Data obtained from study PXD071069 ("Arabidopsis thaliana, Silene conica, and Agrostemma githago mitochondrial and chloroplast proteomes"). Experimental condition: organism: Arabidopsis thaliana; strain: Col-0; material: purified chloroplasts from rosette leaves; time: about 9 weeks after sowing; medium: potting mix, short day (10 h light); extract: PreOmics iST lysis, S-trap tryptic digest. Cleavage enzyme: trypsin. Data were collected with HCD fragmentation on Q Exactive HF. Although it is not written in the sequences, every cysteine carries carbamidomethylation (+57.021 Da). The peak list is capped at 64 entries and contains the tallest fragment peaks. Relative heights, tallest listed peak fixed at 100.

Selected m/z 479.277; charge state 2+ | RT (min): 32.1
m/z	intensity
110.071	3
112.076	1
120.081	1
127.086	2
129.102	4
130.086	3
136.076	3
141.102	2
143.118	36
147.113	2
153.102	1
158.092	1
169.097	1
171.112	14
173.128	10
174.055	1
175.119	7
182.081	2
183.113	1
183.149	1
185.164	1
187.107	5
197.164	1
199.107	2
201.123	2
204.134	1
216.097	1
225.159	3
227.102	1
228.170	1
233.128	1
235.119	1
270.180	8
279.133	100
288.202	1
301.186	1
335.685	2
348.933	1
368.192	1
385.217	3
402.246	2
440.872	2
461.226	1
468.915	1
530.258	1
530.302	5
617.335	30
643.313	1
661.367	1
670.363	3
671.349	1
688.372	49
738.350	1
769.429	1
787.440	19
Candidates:
* GLVASQNLR [99%]
PTMs: none | Bond coverage: 7 of 8 | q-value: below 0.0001 | Precursor neutral mass: 956.539 Da | Order not shown by the fragments: G1-L2
Explained peaks:
y6	688.372
a2	143.118
y5	617.335
y7	787.440
b2	171.112
b3	270.180
y1	175.119
y4	530.302
y3-NH3	385.217
y3	402.246
y6-H2O++	335.685
b2-H2O	153.102
y2	288.202
internal SQ	216.097
y6-NH3	671.349
y1-NH3	158.092
y7-H2O	769.429